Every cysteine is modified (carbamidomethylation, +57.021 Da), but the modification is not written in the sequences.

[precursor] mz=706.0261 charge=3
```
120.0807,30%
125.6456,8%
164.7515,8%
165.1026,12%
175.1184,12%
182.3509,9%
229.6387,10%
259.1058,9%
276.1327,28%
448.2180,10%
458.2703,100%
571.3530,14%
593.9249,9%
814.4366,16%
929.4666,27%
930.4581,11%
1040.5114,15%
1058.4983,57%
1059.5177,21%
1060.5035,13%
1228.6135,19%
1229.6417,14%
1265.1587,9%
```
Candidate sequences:
1. FQATLAQQGIEDDQLPSVR [99%]
Modified residues: none
Monoisotopic mass: 2115.0596 Da
Backbone bonds with an ion: 9 of 18
Protein match: Wings apart-like protein homolog 1 (wapl-1, H2L0H5)
Protein positions: 20-38
Taxon: Caenorhabditis elegans
Labelled peaks: y1 (175.1184); y4 (458.2703); y4(2+) (229.6387); y5 (571.3530); y7 (814.4366); y8 (929.4666); y9 (1058.4983); y11 (1228.6135); b2 (276.1327); b4 (448.2180); b2-NH3 (259.1058); imm(F) (120.0807)

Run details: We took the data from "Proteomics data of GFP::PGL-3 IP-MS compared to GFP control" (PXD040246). The sample was taken from Caenorhabditis elegans. The sample: material: embryos; treatment: heat stress (26 °C); extract: GFP-Trap immunoprecipitation. Protein digestion was performed with trypsin. How were the spectra acquired? On Orbitrap Exploris 480, using HCD.